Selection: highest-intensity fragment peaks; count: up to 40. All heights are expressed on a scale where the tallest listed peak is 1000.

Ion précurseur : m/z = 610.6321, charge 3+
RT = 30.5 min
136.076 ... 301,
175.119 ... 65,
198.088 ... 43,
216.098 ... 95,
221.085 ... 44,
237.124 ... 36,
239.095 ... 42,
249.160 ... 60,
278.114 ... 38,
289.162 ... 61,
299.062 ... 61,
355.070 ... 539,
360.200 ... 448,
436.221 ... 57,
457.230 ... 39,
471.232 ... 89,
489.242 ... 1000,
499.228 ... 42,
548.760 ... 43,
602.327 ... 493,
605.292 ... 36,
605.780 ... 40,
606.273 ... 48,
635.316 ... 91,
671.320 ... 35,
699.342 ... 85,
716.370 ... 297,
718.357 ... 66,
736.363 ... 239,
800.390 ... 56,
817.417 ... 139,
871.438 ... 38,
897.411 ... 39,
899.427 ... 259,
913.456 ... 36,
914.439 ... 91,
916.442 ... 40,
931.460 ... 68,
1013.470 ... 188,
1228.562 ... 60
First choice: YLRSDTYNTNIEANR
Posterior probability: 99%
PTMs: none
Monoisotopic mass: 1828.8704 Da
Error: +2.2 ppm
From protein: Beta,beta-carotene 15,15'-dioxygenase (BCO1, Q9HAY6)
Residues: 73-87
Neutral mass: 1828.874 Da
Labelled peaks: Y immonium 136.076, y1 175.119, int NT-18 198.088, int NT 216.098, a2 249.160, int YN 278.114, y2 289.162, y3 360.200, y8-18^2 457.230, y4-18 471.232, y4 489.242, b9-18^2 548.760, y5 602.327, b10-18^2 605.780, b10-17^2 606.273, b5 635.316, b11^2 671.320, y6-17 699.342, y6 716.370, b6-18 718.357, b6 736.363, y7-17 800.390, y7 817.417, a7 871.438, b7 899.427, y8-18 913.456, y8-17 914.439, y8 931.460, b8 1013.470, b10 1228.562

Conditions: Sampled organism(s): Homo sapiens. The peptides result from digestion with trypsin. Fragmented using HCD.